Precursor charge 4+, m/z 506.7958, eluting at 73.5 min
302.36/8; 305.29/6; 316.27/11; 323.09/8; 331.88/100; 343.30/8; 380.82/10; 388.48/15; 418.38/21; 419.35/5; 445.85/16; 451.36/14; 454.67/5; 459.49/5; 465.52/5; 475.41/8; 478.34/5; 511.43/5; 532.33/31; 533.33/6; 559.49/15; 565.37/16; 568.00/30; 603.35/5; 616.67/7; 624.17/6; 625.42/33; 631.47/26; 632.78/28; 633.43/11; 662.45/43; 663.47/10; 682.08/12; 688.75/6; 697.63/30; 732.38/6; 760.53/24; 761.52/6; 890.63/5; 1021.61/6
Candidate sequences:
  (itraq8)-LGGVEFNIDLPNK(itraq8) [99%]
Formula: C78[13C]14H150N22[15N]2O26; Monoisotopic mass: 2023.1563 Da; Share of listed intensity explained: 83%; Bonds covered: 12 of 12; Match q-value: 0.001; Observed mass: 2023.154 Da; Residues the ladder does not order: none
Interpreted peaks:
302.36/8 ?; 305.29/6 ?; 316.27/11 b4^2+; 323.09/8 ?; 331.88/100 y3^2+; 343.30/8 ?; 380.82/10 b5^2+; 388.48/15 y4^2+; 418.38/21 b1; 419.35/5 b1 iso1; 445.85/16 ?; 451.36/14 y1; 454.67/5 ?; 459.49/5 ?; 465.52/5 ?; 475.41/8 b2; 478.34/5 ?; 511.43/5 b7^2+; 532.33/31 b3; 533.33/6 b3 iso1; 559.49/15 y7^2+; 565.37/16 y2; 568.00/30 b8^2+; 603.35/5 ?; 616.67/7 ?; 624.17/6 ?; 625.42/33 b9^2+; 631.47/26 b4; 632.78/28 y8^2+; 633.43/11 ?; 662.45/43 y3; 663.47/10 y3 iso1; 682.08/12 b10^2+; 688.75/6 ?; 697.63/30 y9^2+; 732.38/6 ?; 760.53/24 b5; 761.52/6 b5 iso1; 890.63/5 y5; 1021.61/6 b7

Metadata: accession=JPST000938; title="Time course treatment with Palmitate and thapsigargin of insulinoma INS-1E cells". Species sampled: Rattus rattus. The proteins were cleaved with trypsin. MS instrument: LTQ Orbitrap Velos | fragmentation: CID. Fragments were measured at unit resolution, so match them within 0.5 m/z.